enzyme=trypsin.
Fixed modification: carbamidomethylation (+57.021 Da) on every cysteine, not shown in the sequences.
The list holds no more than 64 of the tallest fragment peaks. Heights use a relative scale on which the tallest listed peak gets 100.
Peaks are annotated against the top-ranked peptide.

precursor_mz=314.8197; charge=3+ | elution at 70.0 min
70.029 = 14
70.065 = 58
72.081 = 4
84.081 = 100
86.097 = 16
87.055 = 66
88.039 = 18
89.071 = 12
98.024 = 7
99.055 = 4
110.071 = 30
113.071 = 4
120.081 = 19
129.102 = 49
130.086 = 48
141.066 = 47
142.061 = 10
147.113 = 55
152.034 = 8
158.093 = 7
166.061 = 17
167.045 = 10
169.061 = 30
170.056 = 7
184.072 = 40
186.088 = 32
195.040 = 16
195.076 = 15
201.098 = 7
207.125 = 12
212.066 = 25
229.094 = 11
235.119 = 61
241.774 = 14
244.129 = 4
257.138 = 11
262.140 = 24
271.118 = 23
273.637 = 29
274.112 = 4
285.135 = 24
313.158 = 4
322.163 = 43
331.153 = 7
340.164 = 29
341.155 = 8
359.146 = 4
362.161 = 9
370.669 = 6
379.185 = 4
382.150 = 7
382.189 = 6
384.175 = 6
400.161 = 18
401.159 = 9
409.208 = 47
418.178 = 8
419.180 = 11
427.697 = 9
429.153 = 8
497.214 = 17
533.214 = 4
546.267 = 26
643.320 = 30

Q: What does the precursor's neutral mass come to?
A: 941.437 Da, the result of (m/z minus 1.00728) times 3.

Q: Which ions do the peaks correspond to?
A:
147.113 → y1+
262.140 → y2+
409.208 → y3+
546.267 → y4+
273.637 → y4++
643.320 → y5+
322.163 → y5++
379.185 → y6++
186.088 → b2+
341.155 → b6++
129.102 → y1-H2O+
130.086 → y1-NH3+
244.129 → y2-H2O+
313.158 → y5-H2O++
370.669 → y6-NH3++
427.697 → y7-NH3++
169.061 → b2-NH3+
158.093 → a2+
382.189 → internal-PHF
400.161 → internal-HFD
497.214 → internal-PHFD
70.065 → imm(P)
84.081 → imm(K-NH3)
87.055 → imm(N)
88.039 → imm(D)
110.071 → imm(H)
120.081 → imm(F)

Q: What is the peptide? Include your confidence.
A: ANNPHFDK
Reliability: 99%
Lower-ranked matches: none found

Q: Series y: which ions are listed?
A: y1, y2, y3, y4, y5 and y6.

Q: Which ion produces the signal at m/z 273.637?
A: At m/z 273.637: y4++, corresponding to the last 4 residues (HFDK), charge 2+.